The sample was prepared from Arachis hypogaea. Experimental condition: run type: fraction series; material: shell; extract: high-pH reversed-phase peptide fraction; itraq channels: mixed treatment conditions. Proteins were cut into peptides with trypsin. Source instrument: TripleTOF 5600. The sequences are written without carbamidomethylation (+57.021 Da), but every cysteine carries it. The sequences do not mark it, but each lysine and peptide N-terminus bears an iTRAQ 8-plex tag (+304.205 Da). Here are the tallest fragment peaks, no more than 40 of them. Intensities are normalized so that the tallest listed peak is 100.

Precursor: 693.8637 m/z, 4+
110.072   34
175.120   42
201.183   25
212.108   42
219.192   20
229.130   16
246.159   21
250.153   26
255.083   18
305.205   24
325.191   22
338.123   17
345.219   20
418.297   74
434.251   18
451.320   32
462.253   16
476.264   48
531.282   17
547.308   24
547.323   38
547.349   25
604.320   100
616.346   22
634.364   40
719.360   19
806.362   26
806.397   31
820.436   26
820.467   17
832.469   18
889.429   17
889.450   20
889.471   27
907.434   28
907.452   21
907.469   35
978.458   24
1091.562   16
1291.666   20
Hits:
1. IESADSIPNLHSIITASDGAMVAR 0.98
PTMs: only the fixed ones
Theoretical neutral mass: 2771.4430 Da
Cleavages seen: 16 of 23
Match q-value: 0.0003
Neutral mass: 2771.426 Da
Ion assignments:
- 175.12: y1
- 246.16: y2
- 345.22: y3
- 476.26: y4
- 547.31: y5
- 604.32: y6
- 719.36: y7
- 806.40: y8
- 978.46: y10
- 1091.56: y11
- 1291.67: y13
- 418.30: b1
- 547.35: b2
- 634.36: b3
- 820.44: b5
- 907.47: b6
- 229.13: y2-17
- 889.45: b6-18
- 889.47: b14-17^2
- 110.07: imm(H)